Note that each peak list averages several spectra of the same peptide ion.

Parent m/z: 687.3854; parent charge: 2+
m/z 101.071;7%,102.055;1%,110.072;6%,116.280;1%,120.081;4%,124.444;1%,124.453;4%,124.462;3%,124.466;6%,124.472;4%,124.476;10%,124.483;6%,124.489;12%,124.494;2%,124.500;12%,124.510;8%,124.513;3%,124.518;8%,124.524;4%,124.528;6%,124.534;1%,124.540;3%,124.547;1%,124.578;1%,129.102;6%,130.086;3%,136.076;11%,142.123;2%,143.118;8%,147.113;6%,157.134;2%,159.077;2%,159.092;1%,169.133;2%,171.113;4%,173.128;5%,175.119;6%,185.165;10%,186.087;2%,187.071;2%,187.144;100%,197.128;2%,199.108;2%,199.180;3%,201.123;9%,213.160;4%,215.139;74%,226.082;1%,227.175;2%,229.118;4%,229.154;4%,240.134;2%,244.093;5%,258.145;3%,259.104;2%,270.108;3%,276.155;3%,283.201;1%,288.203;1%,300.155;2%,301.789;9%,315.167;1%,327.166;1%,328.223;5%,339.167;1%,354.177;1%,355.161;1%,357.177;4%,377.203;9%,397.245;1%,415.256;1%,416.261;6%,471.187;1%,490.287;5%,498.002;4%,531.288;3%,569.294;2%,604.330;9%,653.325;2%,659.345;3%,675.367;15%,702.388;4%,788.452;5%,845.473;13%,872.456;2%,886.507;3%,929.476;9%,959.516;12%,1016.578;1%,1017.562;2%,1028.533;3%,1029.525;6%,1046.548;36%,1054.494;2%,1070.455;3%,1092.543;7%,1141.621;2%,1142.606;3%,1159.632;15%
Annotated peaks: a2 at 187.144; b2 at 215.139; y10 at 1046.548; y6 at 675.367; y11 at 1159.632; y8 at 845.473; y9 at 959.516; internal-IS at 201.123; y3 at 377.203; y5 at 604.330; internal-GL-CO at 143.118; y1-H2O at 129.102; y1 at 147.113; y10-NH3 at 1029.525; y4 at 490.287; internal-IS-CO at 173.128; y7 at 788.452; b3 at 328.223; internal-GL at 171.113; y2-H2O at 258.145; internal-LI-CO at 199.180; y2 at 276.155; y11-NH3 at 1142.606; y1-NH3 at 130.086; y10-H2O at 1028.533; internal-SNG at 259.104; b6-NH3 at 569.294; b2-H2O at 197.128; internal-AN at 186.087; y11-H2O at 1141.621; internal-LI at 227.175; b4 at 415.256; internal-ISN at 315.167; immonium E at 102.055; b4-H2O at 397.245
Interpretation: TLISNGLANLTEK (confidence 99%)
Matched intensity: 60%
Source protein: ATP-dependent dethiobiotin synthetase BioD 2 (bioD2, P0A6E9)
Species: Escherichia coli
Order taken from the database: T1-L2

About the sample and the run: Sample source (organism): Escherichia coli. The technique used to fragment the peptides was HCD.